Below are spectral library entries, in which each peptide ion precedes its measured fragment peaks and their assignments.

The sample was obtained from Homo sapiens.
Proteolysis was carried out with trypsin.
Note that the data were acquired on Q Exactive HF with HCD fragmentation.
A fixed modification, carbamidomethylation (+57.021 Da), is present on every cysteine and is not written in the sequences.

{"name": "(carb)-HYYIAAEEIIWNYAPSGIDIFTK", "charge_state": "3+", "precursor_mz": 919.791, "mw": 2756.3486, "peaks": [[120.081, 19, "imm(F)"], [129.102, 20, "y1-H2O"], [130.065, 14], [132.081, 13], [136.076, 26, "imm(Y)"], [147.113, 6, "y1"], [153.077, 7, "a1"], [159.092, 80, "imm(W)"], [181.072, 6, "b1"], [187.108, 6], [204.135, 15], [227.138, 17], [248.160, 13, "y2"], [284.103, 18], [296.161, 66], [301.126, 28], [314.171, 21], [318.178, 20], [344.135, 26, "b2"], [349.152, 6, "internal NYA"], [395.229, 66, "y3"], [413.239, 22], [424.221, 6], [452.212, 7], [462.175, 8], [464.190, 6, "internal WNY"], [470.225, 23, "internal PSGID"], [489.264, 6, "y9(2+)"], [507.198, 35, "b3"], [508.312, 15, "y4"], [526.323, 7], [577.273, 7, "internal IWNY"], [603.254, 8], [609.359, 15], [620.280, 25, "b4"], [623.339, 13, "y5"], [674.292, 7], [691.321, 29, "b5"], [708.427, 15], [762.355, 20, "b6"], [793.438, 13, "y7"], [880.471, 13, "y8"], [891.403, 24, "b7"], [959.526, 6, "y9-H2O"], [977.537, 100, "y9"], [997.472, 8], [998.483, 23], [1003.417, 18], [1020.443, 76, "b8"], [1048.569, 40, "y10"], [1090.538, 11], [1111.576, 22], [1112.562, 19], [1133.525, 36, "b9"], [1211.632, 23, "y11"], [1221.652, 14], [1246.604, 15, "b10"], [1311.685, 18], [1312.682, 29], [1313.703, 7], [1325.673, 12, "y12"], [1407.740, 7], [1425.782, 22], [1520.822, 7]]}
Estimated confidence: 85%

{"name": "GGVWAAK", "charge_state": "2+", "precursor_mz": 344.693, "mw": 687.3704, "peaks": [[127.088, 8], [129.102, 58, "y1-H2O"], [130.065, 31], [130.087, 18, "y1-NH3"], [132.082, 6], [143.083, 2, "internal AA"], [143.119, 3], [147.113, 43, "y1"], [157.099, 3, "internal GV"], [158.061, 2], [158.094, 11], [159.060, 2], [159.092, 44, "imm(W)"], [169.098, 2], [170.062, 7], [171.114, 3], [175.086, 2], [175.119, 18], [186.125, 2, "a3"], [187.055, 6], [187.088, 3], [200.140, 13, "y2-H2O"], [201.104, 5], [201.125, 3, "y2-NH3"], [214.120, 6, "b3"], [218.150, 75, "y2"], [218.173, 2], [219.157, 2], [226.120, 2], [228.114, 2], [229.132, 9], [229.624, 3, "y4-NH3(2+)"], [230.128, 15, "internal WA-CO"], [230.152, 2], [240.134, 2], [246.125, 7], [246.158, 7], [255.078, 9], [257.093, 19], [257.162, 2], [258.123, 31, "internal WA"], [258.149, 5], [261.157, 3], [274.120, 4], [284.140, 2], [286.156, 8, "internal VW"], [289.187, 55, "y3"], [297.135, 2], [300.668, 8], [302.696, 2], [312.137, 2], [329.161, 16, "internal WAA"], [357.194, 5, "internal VWA"], [416.262, 47], [416.326, 2], [428.229, 2, "internal VWAA"], [430.250, 2], [440.232, 2], [458.244, 2, "y4-NH3"], [475.266, 100, "y4"], [475.345, 3], [574.339, 9, "y5"], [616.318, 3], [618.338, 2]]}
Estimated confidence: 99%

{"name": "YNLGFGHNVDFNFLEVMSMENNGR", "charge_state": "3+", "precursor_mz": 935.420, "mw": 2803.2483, "peaks": [[120.081, 57, "imm(F)"], [129.103, 8], [136.076, 33, "imm(Y)"], [175.119, 12, "y1"], [183.113, 6], [201.124, 7, "internal EV-CO"], [219.080, 5, "internal MS"], [229.119, 7, "internal EV"], [232.141, 7, "y2"], [233.093, 7], [233.165, 9, "internal FL-CO"], [234.122, 8, "internal FN-CO"], [243.134, 14, "internal LE"], [261.160, 7, "internal FL"], [262.119, 12, "internal FN"], [278.113, 22, "b2"], [284.125, 6], [346.183, 8, "y3"], [377.146, 6, "internal DFN"], [413.216, 9], [460.226, 23, "y4"], [589.268, 26, "y5"], [612.290, 6], [681.805, 7], [689.814, 11, "b12(2+)"], [720.310, 38, "y6"], [727.312, 10], [740.834, 6], [749.347, 6], [754.837, 7, "b13-NH3(2+)"], [763.347, 19, "b13(2+)"], [785.388, 7], [789.353, 9], [790.313, 10, "y7-NH3"], [807.341, 100, "y7"], [898.474, 7], [903.417, 8, "b8"], [920.367, 5, "y8-H2O"], [921.363, 6, "y8-NH3"], [938.381, 93, "y8"], [961.395, 5], [961.892, 8], [988.431, 11], [1002.481, 12, "b9"], [1037.449, 53, "y9"], [1101.504, 10], [1117.507, 14, "b10"], [1134.481, 12], [1134.959, 6], [1140.579, 5], [1148.478, 7, "y10-H2O"], [1149.480, 9, "y10-H2O M+1"], [1166.495, 50, "y10"], [1179.504, 7], [1193.005, 6], [1215.564, 5], [1242.540, 6], [1248.575, 5], [1264.571, 12, "b11"], [1265.593, 8], [1279.573, 21, "y11"], [1361.589, 7, "b12-NH3"], [1378.623, 26, "b12"], [1525.684, 11, "b13"]]}
Estimated confidence: 99%

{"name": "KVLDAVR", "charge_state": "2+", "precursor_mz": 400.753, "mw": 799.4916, "peaks": [[120.081, 2], [129.090, 1], [129.102, 100], [130.066, 1], [130.086, 4], [136.075, 2], [141.103, 2], [143.118, 2, "internal AV-CO"], [147.113, 5], [155.081, 1], [155.118, 8], [158.093, 10, "y1-NH3"], [159.092, 5], [170.061, 1], [171.113, 4, "internal AV"], [175.119, 41, "y1"], [182.129, 2], [183.113, 7], [183.149, 20], [185.165, 6], [186.124, 1], [200.140, 13], [200.176, 3, "a2"], [210.161, 3, "b2-H2O"], [211.144, 4, "b2-NH3"], [228.135, 2], [228.171, 4, "b2"], [229.132, 3], [234.145, 1], [246.157, 4], [251.104, 4], [257.161, 7, "y2-NH3"], [258.124, 7], [274.188, 2, "y2"], [291.166, 5], [293.160, 1], [294.662, 2], [300.156, 8, "internal LDA"], [328.196, 5, "y3-NH3"], [329.162, 5], [345.224, 49, "y3"], [359.241, 1], [371.230, 2], [383.203, 1], [384.200, 2], [390.234, 2], [392.240, 2, "parent-NH3(2+)"], [416.262, 16], [418.996, 6], [420.219, 1], [428.230, 1], [443.220, 3], [460.252, 18, "y4"], [491.256, 2], [499.287, 4], [556.308, 7, "y5-NH3"], [573.335, 85, "y5"], [588.307, 3], [590.309, 2], [602.340, 36], [672.403, 55, "y6"], [673.381, 49], [682.393, 7], [683.372, 2]]}
Estimated confidence: 99%